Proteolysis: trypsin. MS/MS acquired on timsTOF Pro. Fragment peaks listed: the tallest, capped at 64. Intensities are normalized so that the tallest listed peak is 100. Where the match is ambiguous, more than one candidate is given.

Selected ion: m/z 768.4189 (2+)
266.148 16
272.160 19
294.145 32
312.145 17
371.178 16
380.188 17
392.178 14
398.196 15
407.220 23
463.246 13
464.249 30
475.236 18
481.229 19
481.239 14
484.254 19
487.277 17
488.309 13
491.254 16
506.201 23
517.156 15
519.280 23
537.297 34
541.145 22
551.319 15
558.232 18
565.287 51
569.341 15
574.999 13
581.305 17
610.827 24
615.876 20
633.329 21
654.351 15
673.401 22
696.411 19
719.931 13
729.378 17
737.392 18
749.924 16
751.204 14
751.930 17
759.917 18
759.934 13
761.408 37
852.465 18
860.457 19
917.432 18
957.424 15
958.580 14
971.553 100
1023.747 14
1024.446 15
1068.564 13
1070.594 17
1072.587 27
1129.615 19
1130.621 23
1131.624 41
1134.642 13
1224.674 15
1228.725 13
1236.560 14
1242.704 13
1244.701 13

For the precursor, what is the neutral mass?
Take the m/z, subtract 1.00728, multiply what remains by 2, and you get 1534.823 Da.

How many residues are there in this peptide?
A total of 14 residues.

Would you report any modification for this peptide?
Yes. To report: dehydration on D1 and carbamidomethylation on C9.

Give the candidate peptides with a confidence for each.
D[Dehydrated]VPLGTPLC[Carbamidomethyl]IIVEK (high)

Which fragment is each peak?
mz,ion
266.148,a3
272.160,LGT internal
294.145,b3
407.220,b4
464.249,b5
484.254,PLC[Carbamidomethyl]I internal
488.309,y4
537.297,a6
565.287,b6
696.411,PLC[Carbamidomethyl]IIV internal
719.931,y13++
759.917,precursor-NH3++
761.408,y6
917.432,b9-H2O
971.553,y8
1072.587,y9
1129.615,y10
1130.621,y10 isotope
1224.674,y11-H2O
1242.704,y11

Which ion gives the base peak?
m/z 971.553 is labelled y8, which refers to the last 8 residues (PLCIIVEK), charge 1+.

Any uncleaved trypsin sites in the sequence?
No site was missed.

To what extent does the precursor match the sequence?
Referenced to the computed m/z of 768.4287, the error is -12.8 ppm.